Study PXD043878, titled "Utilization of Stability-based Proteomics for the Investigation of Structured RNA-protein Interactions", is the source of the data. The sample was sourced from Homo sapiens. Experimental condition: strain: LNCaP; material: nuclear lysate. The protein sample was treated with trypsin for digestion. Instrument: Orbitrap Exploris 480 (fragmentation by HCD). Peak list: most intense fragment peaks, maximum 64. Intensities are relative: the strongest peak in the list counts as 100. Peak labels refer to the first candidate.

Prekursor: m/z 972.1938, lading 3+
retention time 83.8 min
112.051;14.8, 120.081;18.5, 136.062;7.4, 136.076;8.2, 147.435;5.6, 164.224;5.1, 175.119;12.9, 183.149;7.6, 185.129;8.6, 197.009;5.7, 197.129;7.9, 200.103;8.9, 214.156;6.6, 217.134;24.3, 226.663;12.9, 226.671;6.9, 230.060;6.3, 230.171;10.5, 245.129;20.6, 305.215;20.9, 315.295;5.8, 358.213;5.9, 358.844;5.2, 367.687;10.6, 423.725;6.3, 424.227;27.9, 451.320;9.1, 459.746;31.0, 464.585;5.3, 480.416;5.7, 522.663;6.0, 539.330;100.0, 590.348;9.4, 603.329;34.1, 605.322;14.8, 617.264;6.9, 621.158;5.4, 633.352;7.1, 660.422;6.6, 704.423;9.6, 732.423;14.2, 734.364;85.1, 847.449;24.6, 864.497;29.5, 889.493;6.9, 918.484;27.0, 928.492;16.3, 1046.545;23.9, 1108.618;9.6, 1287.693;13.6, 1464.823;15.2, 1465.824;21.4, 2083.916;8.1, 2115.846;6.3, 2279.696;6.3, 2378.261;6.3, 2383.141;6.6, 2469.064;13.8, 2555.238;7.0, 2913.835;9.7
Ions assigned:
- y1, 175.119
- y5, 603.329
- y8, 928.492
- b4, 605.322
- b5, 734.364
- b6, 847.449
- b7, 918.484
- b8, 1046.545
- b11, 1287.693
- y4-NH3^2+, 245.129
- y5-CH4SO, 539.330
- y8-CH4SO, 864.497
- y14-CH4SO, 1464.823
- int PFL, 358.213
- Imm-F, 120.081
- whole tag, 305.215
- y14-CH4SO iso1, 1465.824
Best candidate: (tmtpro)-GGGEELAQLAGVPFLGSVPLDPALM(ox)R
Confidence: fairly high
Formula: C124[13C]7H213N31[15N]2O39S
Calculated monoisotopic mass: 2913.5595 Da
Precursor error: +0.0 ppm
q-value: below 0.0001
From protein: Cytosolic Fe-S cluster assembly factor NUBP2 (NUBP2, Q9Y5Y2)
Position in protein: 209-234
Organism: Homo sapiens
Precursor neutral mass: 2913.560 Da
Order not shown by the fragments: G1-E4, L9-G11, V12-V18, P19-D21, P22-M25